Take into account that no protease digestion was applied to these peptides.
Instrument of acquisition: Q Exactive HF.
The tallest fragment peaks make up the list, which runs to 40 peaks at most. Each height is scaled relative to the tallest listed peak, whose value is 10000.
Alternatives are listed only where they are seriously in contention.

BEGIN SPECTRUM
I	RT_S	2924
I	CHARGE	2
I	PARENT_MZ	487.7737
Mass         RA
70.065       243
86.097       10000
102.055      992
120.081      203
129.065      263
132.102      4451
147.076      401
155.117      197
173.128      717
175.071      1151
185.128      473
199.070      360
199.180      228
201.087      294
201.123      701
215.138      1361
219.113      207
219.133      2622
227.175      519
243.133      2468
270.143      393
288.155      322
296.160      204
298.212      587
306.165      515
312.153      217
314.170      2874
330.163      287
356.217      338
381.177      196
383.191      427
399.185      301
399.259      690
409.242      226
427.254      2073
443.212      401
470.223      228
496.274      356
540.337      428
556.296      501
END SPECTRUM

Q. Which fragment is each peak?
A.
132.102	y1
219.133	y2
306.165	y3
243.133	b2
314.170	b3
427.254	b4
540.337	b5
201.123	y2-H2O
288.155	y3-H2O
296.160	b3-H2O
409.242	b4-H2O
215.138	a2
399.259	a4
147.076	int. SS-CO
175.071	int. SS
185.128	int. AL
199.180	int. LL-CO
201.087	int. EA
227.175	int. LL
298.212	int. ALL
312.153	int. LES-H2O
330.163	int. LES
356.217	int. LLE
86.097	Imm-L/I
102.055	Imm-E

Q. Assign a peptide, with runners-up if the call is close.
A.
* IEALLESSL | 99%